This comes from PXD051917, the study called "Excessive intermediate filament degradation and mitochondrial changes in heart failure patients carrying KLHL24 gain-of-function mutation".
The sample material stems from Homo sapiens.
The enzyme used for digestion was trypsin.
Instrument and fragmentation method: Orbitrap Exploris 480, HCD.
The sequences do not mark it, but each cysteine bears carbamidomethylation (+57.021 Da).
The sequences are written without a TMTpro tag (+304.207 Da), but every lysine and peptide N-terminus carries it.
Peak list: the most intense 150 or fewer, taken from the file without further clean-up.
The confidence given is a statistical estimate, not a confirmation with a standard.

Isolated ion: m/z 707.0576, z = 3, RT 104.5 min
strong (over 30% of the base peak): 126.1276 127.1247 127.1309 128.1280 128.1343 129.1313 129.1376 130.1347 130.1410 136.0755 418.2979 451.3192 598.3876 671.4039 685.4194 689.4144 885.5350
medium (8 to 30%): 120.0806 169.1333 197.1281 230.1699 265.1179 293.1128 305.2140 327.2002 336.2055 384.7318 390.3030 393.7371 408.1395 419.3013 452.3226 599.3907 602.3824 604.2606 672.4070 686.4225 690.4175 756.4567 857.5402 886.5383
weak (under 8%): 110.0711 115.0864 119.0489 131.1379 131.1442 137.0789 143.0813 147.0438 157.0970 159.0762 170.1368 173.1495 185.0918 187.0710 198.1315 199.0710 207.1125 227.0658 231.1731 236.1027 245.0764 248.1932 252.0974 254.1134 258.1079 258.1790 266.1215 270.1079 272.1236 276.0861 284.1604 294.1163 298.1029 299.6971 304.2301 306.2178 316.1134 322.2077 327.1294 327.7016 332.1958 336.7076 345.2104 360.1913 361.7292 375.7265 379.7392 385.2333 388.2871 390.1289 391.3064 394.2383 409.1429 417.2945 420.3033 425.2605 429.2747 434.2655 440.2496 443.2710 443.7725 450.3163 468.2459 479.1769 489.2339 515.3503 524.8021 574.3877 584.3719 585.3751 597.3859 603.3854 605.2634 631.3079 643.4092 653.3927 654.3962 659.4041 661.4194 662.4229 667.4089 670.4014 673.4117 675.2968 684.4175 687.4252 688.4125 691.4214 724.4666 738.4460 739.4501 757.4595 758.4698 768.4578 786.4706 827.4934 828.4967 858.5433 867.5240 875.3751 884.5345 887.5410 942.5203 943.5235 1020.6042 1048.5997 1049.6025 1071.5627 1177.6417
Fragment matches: y1 +K (451.3192) | y2 +F (598.3876) | y2^2+ (299.6971) | y3 +S (685.4194) | y4 +A (756.4567) | y5 +A (827.4934) | y6 +D (942.5203) | y7 +E (1071.5627) | b1 +L (418.2979) | b2 +P (515.3503) | b3 +S (602.3824) | b4 +S (689.4144) | b5 +P (786.4706) | b6 +V (885.5350) | b7 +Y (1048.5997) | b8 +E (1177.6417) | y3-H2O (667.4089) | y4-H2O (738.4460) | b3-H2O (584.3719) | b4-H2O (671.4039) | b5-H2O (768.4578) | b6-H2O (867.5240) | a1 (390.3030) | a3 (574.3877) | a4 (661.4194) | a5 (758.4698) | a6 (857.5402) | a7 (1020.6042) | internal AA-CO (115.0864) | internal AA (143.0813) | internal PS-CO (157.0970) | internal AS (159.0762) | internal PV-CO (169.1333) | internal PS (185.0918) | internal DA (187.0710) | internal PV (197.1281) | internal ED-H2O (227.0658) | internal ED (245.0764) | internal PSS-H2O (254.1134) | internal DAA (258.1079) | internal YE-CO (265.1179) | internal PSS (272.1236) | internal SPV (284.1604) | internal YE (293.1128) | internal EDA-H2O (298.1029) | internal EDA (316.1134) | internal PVY (360.1913) | internal YED-H2O (390.1289) | internal YED (408.1395) | internal PSSPV (468.2459) | internal YEDA (479.1769) | internal PVYE (489.2339) | internal PVYED (604.2606) | internal PSSPVY (631.3079) | internal PVYEDA (675.2968) | imm F (120.0806) | imm Y (136.0755) | tag ion (305.2140) | tag reporter (126.1276) | tag reporter (127.1247) | tag reporter (127.1309) | tag reporter (128.1280) | tag reporter (128.1343) | tag reporter (129.1313) | tag reporter (129.1376) | tag reporter (130.1347) | tag reporter (130.1410) | tag reporter (131.1379) | tag reporter (131.1442) | imm Y isotope (137.0789) | internal PV-CO isotope (170.1368) | internal PV isotope (198.1315) | internal YE-CO isotope (266.1215) | internal YE isotope (294.1163) | tag ion isotope (306.2178) | a1 isotope (391.3064) | internal YED isotope (409.1429) | b1 isotope (419.3013) | b1 2nd isotope (420.3033) | y1 isotope (452.3226) | b3-H2O isotope (585.3751) | y2 isotope (599.3907) | b3 isotope (603.3854) | internal PVYED isotope (605.2634) | a4 isotope (662.4229) | b4-H2O isotope (672.4070) | b4-H2O 2nd isotope (673.4117) | y3 isotope (686.4225) | y3 2nd isotope (687.4252) | b4 isotope (690.4175) | b4 2nd isotope (691.4214) | y4-H2O isotope (739.4501) | y4 isotope (757.4595) | y5 isotope (828.4967) | a6 isotope (858.5433) | b6 isotope (886.5383) | b6 2nd isotope (887.5410) | y6 isotope (943.5235) | b7 isotope (1049.6025)
ID: LPSSPVYEDAASFK 0.99
Theoretical neutral mass: 2118.1494 Da
Explained intensity: 89%
Bond coverage: 13 of 13
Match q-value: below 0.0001
Neutral mass: 2118.151 Da